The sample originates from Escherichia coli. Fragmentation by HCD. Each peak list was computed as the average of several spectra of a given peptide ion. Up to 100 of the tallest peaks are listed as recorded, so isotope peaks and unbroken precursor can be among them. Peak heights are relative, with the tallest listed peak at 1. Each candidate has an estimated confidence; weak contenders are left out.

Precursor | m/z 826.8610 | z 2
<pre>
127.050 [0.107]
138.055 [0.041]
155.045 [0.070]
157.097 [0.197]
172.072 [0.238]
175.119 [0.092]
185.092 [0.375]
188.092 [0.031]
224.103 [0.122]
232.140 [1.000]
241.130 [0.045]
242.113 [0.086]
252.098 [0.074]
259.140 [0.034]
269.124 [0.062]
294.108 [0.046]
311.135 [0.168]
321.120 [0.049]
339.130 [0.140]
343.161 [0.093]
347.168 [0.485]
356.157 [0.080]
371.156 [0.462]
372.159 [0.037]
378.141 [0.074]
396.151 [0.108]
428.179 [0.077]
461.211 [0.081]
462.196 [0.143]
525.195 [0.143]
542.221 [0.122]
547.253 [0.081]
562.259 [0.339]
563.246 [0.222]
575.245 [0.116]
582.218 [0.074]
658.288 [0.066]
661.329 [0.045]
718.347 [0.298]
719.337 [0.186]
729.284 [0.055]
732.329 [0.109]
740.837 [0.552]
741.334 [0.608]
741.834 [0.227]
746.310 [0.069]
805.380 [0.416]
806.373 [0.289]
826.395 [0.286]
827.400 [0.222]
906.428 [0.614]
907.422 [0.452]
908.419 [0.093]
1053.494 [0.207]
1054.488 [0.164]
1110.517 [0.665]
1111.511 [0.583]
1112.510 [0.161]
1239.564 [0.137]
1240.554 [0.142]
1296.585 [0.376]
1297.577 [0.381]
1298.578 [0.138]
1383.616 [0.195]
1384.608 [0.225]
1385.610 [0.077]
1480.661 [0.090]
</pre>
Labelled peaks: y1 (175.119), y2 (232.140), y3 (347.168), y4 (461.211), y5 (562.259), y6 (661.329), y7 (718.347), y8 (805.380), y9 (906.428), y10 (1053.494), y11 (1110.517), y12 (1239.564), y13 (1296.585), y14 (1383.616), y15 (1480.661), y15²⁺ (740.837), y11-NH3²⁺ (547.253), y15-NH3²⁺ (732.329), b2-H2O (155.045), b3-H2O (252.098), b4-H2O (339.130), b5-H2O (396.151), b6-H2O (525.195), b7-H2O (582.218), b8-H2O (729.284), a3 (242.113), int GV (157.097), int PS (185.092), int PSGE (371.156), int PSGEG (428.179), int PSGEGF (575.245), int PSGE M+1 (372.159), y15²⁺ M+1 (741.334), y15²⁺ M+2 (741.834), y8 M+1 (806.373), y9 M+1 (907.422), y9 M+2 (908.419), y10 M+1 (1054.488), y11 M+1 (1111.511), y11 M+2 (1112.510), y12 M+1 (1240.554), y13 M+1 (1297.577), y13 M+2 (1298.578), y14 M+1 (1384.608), y14 M+2 (1385.610)
Assignment: GN(+0.98)PSGEGFTSGVTNN(+0.98)GR
ID confidence: very high, 98%
Modifications: deamidation on N2 and deamidation on N15
Calculated mass: 1651.7074 Da
Bond coverage: 15 of 16
Taxon: Escherichia coli
Residues whose order the peaks leave open: G1-N2